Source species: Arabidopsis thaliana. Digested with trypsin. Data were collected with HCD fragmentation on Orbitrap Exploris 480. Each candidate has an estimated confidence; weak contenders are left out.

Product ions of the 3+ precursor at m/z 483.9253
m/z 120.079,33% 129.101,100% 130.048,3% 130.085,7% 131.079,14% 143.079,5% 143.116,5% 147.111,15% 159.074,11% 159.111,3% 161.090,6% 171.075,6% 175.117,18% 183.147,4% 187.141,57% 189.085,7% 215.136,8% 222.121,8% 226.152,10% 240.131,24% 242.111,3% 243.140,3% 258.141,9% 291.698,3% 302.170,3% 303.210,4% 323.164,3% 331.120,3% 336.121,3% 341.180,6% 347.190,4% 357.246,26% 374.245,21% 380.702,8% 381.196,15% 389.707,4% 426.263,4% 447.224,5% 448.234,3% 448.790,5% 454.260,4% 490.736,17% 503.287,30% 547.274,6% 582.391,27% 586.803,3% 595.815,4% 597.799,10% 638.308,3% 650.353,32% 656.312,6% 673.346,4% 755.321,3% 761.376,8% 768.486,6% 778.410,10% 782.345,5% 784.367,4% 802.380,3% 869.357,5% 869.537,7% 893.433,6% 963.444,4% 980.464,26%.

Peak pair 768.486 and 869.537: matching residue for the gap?
Gap of 101.051 observed, consistent with residue mass 101.048 for threonine (T).

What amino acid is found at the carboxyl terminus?
K = lysine.

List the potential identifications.
* ASTSSM[Oxidation]TSVPKPLK, probability 99%

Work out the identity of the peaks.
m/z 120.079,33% [n/a] 129.101,100% [y1-H2O] 130.048,3% [n/a] 130.085,7% [y1-NH3] 131.079,14% [a2] 143.079,5% [n/a] 143.116,5% [n/a] 147.111,15% [y1] 159.074,11% [b2] 159.111,3% [n/a] 161.090,6% [n/a] 171.075,6% [n/a] 175.117,18% [n/a] 183.147,4% [n/a] 187.141,57% [n/a] 189.085,7% [n/a] 215.136,8% [n/a] 222.121,8% [n/a] 226.152,10% [n/a] 240.131,24% [n/a] 242.111,3% [b3-H2O] 243.140,3% [n/a] 258.141,9% [n/a] 291.698,3% [y5++] 302.170,3% [n/a] 303.210,4% [n/a] 323.164,3% [n/a] 331.120,3% [n/a] 336.121,3% [n/a] 341.180,6% [n/a] 347.190,4% [n/a] 357.246,26% [y3] 374.245,21% [n/a] 380.702,8% [n/a] 381.196,15% [n/a] 389.707,4% [n/a] 426.263,4% [y8-H2O++] 447.224,5% [n/a] 448.234,3% [n/a] 448.790,5% [n/a] 454.260,4% [n/a] 490.736,17% [n/a] 503.287,30% [n/a] 547.274,6% [n/a] 582.391,27% [y5] 586.803,3% [n/a] 595.815,4% [y11++] 597.799,10% [n/a] 638.308,3% [n/a] 650.353,32% [n/a] 656.312,6% [n/a] 673.346,4% [n/a] 755.321,3% [n/a] 761.376,8% [n/a] 768.486,6% [y7] 778.410,10% [n/a] 782.345,5% [n/a] 784.367,4% [n/a] 802.380,3% [n/a] 869.357,5% [n/a] 869.537,7% [y8] 893.433,6% [n/a] 963.444,4% [n/a] 980.464,26% [n/a].

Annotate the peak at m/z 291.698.
The identity of the m/z 291.698 peak is y5++: the last 5 residues (PKPLK), charge 2+.

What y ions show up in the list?
y1, y3, y5, y7, y8 and y11.

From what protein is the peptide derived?
26S proteasome non-ATPase regulatory subunit 2 homolog A (RPN1A, Q9SIV2), residues 78 to 91 (shared; other genes: 2).

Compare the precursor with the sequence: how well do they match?
From the calculated m/z, 483.9254, an error of -0.3 ppm follows.